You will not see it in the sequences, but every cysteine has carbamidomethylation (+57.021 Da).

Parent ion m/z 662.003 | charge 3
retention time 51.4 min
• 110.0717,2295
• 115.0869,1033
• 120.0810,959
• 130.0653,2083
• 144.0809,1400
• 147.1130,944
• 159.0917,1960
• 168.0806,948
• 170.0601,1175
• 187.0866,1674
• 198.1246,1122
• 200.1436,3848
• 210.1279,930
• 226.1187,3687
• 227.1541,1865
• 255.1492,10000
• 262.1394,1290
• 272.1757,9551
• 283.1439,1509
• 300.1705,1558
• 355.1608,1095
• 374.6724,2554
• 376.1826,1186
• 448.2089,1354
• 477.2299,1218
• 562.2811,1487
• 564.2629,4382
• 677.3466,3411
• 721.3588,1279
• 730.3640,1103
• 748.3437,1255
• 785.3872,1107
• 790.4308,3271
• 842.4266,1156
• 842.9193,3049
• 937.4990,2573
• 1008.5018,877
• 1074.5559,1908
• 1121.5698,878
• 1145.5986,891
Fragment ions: y1 147.1130, y2 262.1394, y3 376.1826, y4 477.2299, y5 564.2629, y6 677.3466, y7 790.4308, y8 937.4990, y9 1074.5559, y10 1145.5986, y13(2+) 730.3640, y15(2+) 842.9193, y15(3+) 562.2811, b2 300.1705, y13-H2O(2+) 721.3588, y14-H2O(2+) 785.3872, a2 272.1757, int(PQ-CO) 198.1246, int(PQ) 226.1187, imm. H 110.0717, imm. F 120.0810, imm. W 159.0917
Rank 1: WLPQQN(deam)AAHFLLSTNDK (toss-up, 55%) / WLPQQ(deam)NAAHFLLSTNDK (toss-up, 40%)
The fragments leave the site open.
Protein: Serine/threonine-protein phosphatase 2A 55 kDa regulatory subunit B delta isoform (PPP2R2D, Q66LE6); Organism: Homo sapiens; Observed mass: 1982.987 Da

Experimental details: Derived from Homo sapiens. Enzyme used for proteolysis: trypsin. The peptide ions were fragmented by HCD.